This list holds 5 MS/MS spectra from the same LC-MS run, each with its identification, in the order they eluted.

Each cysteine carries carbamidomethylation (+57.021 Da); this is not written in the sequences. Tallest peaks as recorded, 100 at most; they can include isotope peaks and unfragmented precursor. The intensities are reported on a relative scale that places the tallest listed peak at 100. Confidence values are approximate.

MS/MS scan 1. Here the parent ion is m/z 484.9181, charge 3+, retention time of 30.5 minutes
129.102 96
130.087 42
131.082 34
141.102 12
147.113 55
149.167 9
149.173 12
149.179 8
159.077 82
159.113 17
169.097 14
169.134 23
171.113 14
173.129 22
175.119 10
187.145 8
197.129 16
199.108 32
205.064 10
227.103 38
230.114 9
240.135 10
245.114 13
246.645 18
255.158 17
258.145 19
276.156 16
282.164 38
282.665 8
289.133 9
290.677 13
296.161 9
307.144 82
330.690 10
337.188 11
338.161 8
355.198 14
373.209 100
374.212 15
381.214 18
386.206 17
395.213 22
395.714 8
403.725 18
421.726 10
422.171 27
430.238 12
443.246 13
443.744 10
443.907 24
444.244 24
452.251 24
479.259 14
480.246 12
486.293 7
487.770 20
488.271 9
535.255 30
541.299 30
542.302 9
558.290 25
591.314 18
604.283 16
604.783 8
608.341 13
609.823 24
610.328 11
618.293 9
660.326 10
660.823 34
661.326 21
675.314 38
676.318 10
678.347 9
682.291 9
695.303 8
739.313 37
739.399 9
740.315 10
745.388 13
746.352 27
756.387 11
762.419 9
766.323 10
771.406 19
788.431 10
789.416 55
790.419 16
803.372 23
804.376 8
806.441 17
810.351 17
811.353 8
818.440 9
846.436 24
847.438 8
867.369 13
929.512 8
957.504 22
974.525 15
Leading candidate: (+42.01)-KEVM(+15.99)PAPTPAPEK
Confidence: 90%
Close rivals: K(+42.01)EVM(+15.99)PAPTPAPEK, probability 5%
Too few site-determining ions to place the modification firmly.
Bonds covered: 6 of 12
What each peak is (top candidate):
129.10,y1-H2O
130.09,y1-NH3
147.11,y1
171.11,b1
258.15,y2-H2O
276.16,y2
355.20,y3-H2O
373.21,y3
374.21,y3 13C
381.21,b3-H2O
541.30,y5
542.30,y5 13C
739.40,y7

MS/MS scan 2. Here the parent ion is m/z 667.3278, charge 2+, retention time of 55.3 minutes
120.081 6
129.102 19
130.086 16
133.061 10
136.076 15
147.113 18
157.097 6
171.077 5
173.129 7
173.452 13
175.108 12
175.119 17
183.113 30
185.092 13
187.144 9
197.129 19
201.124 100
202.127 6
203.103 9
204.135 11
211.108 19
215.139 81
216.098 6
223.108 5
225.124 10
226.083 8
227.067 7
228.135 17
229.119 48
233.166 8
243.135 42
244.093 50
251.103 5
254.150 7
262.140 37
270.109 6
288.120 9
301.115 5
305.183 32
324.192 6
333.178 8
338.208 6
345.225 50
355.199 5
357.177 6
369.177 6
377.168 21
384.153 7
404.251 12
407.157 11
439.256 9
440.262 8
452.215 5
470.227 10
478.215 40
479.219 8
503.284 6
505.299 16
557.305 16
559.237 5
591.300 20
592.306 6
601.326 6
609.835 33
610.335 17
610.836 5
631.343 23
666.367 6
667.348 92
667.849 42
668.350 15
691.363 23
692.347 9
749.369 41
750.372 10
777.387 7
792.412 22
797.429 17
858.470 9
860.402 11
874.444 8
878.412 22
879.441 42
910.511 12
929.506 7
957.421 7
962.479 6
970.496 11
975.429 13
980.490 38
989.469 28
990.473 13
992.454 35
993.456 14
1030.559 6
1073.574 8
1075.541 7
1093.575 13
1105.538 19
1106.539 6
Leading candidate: EVINEGTLTDDK
Confidence: 99%
Bonds covered: 10 of 11
What each peak is:
129.10,y1-H2O
130.09,y1-NH3
147.11,y1
201.12,a2
202.13,a2 13C
211.11,b2-H2O
229.12,b2
262.14,y2
270.11,EGT-H2O internal
288.12,EGT internal
301.12,NEG internal
324.19,b3-H2O
357.18,INE internal
377.17,y3
478.22,y4
479.22,y4 13C
591.30,y5
592.31,y5 13C
692.35,y6
749.37,y7
750.37,y7 13C
860.40,y8-H2O
878.41,y8
975.43,y9-NH3
992.45,y9
993.46,y9 13C
1105.54,y10
1106.54,y10 13C

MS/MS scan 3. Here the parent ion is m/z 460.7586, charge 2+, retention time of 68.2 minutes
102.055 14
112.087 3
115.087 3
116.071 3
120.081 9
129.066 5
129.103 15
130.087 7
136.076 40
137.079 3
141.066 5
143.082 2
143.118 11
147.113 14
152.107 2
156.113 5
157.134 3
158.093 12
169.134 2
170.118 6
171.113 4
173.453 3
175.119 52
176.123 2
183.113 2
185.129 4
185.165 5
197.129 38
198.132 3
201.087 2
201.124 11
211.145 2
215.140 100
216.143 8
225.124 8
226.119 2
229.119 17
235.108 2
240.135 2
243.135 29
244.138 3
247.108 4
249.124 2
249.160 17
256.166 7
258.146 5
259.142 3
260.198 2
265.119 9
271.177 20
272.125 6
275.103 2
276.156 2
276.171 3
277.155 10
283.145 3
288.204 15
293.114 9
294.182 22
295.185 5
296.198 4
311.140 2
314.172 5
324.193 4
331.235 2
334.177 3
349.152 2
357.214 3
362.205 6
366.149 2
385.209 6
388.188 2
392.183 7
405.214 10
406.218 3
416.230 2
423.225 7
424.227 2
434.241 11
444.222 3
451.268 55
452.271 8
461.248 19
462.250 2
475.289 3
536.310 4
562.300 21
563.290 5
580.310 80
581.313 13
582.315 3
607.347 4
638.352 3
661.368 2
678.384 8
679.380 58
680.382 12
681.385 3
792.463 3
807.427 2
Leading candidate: LEAALEFK
Confidence: 99%
Bonds covered: 7 of 7
What each peak is:
102.06,imm. E
120.08,imm. F
129.10,y1-H2O
130.09,y1-NH3
147.11,y1
215.14,a2
216.14,a2 13C
225.12,b2-H2O
243.14,b2
244.14,b2 13C
256.17,AAL internal
272.13,EAA internal
276.17,y2-H2O
277.16,y2-NH3
294.18,y2
295.19,y2 13C
314.17,b3
357.21,a4
385.21,b4
405.21,y3-H2O
406.22,y3-H2O 13C
423.23,y3
424.23,y3 13C
536.31,y4
607.35,y5
678.38,y6
807.43,y7

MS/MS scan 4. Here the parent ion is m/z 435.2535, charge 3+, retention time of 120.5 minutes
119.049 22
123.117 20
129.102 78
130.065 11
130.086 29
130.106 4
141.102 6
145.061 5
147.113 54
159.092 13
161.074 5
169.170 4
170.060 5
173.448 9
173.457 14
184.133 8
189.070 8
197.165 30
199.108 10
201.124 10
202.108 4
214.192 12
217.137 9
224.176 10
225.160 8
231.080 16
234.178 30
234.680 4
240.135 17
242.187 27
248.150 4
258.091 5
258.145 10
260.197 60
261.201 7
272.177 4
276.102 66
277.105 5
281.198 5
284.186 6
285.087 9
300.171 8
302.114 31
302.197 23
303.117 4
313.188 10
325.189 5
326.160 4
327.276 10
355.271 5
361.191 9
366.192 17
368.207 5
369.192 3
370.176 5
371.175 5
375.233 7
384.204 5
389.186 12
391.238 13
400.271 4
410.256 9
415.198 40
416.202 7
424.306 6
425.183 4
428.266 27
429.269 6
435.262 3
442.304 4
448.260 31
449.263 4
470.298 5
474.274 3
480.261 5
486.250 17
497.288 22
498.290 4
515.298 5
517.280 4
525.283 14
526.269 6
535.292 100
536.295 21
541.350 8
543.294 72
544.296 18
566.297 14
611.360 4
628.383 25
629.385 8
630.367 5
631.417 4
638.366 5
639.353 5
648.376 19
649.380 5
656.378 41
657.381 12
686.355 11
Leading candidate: KLWDILSGMLK
Confidence: 99%
Bonds covered: 9 of 10
What each peak is:
129.10,y1-H2O
130.09,y1-NH3
130.11,y1-H2O 13C
145.06,SG internal
147.11,y1
159.09,imm. W
161.07,GM-CO internal
189.07,GM internal
201.12,LS internal
214.19,a2
224.18,b2-H2O
225.16,b2-NH3
240.14,LSG-H2O internal
242.19,b2
258.09,SGM-H2O internal
258.15,LSG internal
260.20,y2
261.20,y2 13C
272.18,LW-CO internal
276.10,SGM internal
277.11,SGM internal 13C
300.17,LW internal
302.11,WD internal
303.12,WD internal 13C
389.19,LSGM internal
391.24,y3
400.27,a3
410.26,b3-H2O
415.20,LWD internal
416.20,LWD internal 13C
428.27,b3
429.27,b3 13C
448.26,y4
449.26,y4 13C
515.30,a4
517.28,y5-H2O
525.28,b4-H2O
526.27,b4-NH3
535.29,y5
536.30,y5 13C
543.29,b4
544.30,b4 13C
628.38,a5
629.39,a5 13C
630.37,y6-H2O
638.37,b5-H2O
639.35,b5-NH3
648.38,y6
649.38,y6 13C
656.38,b5
657.38,b5 13C

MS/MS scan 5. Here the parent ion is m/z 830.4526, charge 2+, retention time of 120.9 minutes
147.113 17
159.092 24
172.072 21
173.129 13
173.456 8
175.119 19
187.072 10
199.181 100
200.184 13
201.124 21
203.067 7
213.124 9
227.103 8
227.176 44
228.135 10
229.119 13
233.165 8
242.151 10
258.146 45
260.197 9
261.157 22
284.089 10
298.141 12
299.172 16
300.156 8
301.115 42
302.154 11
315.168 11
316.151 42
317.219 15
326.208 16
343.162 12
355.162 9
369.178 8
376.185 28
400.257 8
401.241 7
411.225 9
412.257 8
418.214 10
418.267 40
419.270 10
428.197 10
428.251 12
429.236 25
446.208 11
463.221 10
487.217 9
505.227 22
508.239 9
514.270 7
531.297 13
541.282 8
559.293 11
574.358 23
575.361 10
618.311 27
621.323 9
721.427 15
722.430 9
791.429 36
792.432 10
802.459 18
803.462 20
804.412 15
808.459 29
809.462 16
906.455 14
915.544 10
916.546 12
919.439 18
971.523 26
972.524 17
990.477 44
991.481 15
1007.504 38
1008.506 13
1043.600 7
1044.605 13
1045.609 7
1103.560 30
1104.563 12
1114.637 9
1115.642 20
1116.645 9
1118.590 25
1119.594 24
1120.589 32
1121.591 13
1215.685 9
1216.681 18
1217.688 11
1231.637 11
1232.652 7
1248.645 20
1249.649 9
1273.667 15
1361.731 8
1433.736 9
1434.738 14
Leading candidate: IISDIFYSFGVTGLK
Confidence: 99%
Bonds covered: 11 of 14
What each peak is:
147.11,y1
199.18,a2
200.18,a2 13C
227.18,b2
258.15,GVT internal
260.20,y2
298.14,ISD-H2O internal
315.17,GVTG internal
316.15,ISD internal
317.22,y3
400.26,y4-H2O
401.24,y4-NH3
411.23,b4-H2O
418.27,y4
419.27,y4 13C
429.24,b4
463.22,SDIF internal
574.36,y6
575.36,y6 13C
721.43,y7
722.43,y7 13C
791.43,y8-NH3
792.43,y8-NH3 13C
808.46,y8
809.46,y8 13C
971.52,y9
972.52,y9 13C
1118.59,y10
1119.59,y10 13C
1433.74,y13
1434.74,y13 13C
Probable second peptide in the scan: NGEIQLTDGILAMMR, charge 2, m/z 831.43; its peaks: b2 172.07, y1 175.12, b3 301.12, y4 508.24, y5 621.32, y8 906.46, y9 1007.50, y10 1120.59, y11 1248.65, y12 1361.73

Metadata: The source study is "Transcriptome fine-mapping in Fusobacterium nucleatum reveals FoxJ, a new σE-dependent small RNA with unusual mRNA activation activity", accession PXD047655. Biological source: Fusobacterium nucleatum subsp. nucleatum ATCC 23726. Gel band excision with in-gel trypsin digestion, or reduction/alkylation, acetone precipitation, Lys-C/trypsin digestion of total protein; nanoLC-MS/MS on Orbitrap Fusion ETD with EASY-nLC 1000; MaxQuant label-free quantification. Conditions of this sample: strain: ATCC 23726; material: cells; genome: NZ_CP028109.1. The protease here was trypsin. Which instrument and fragmentation? Orbitrap Fusion and HCD.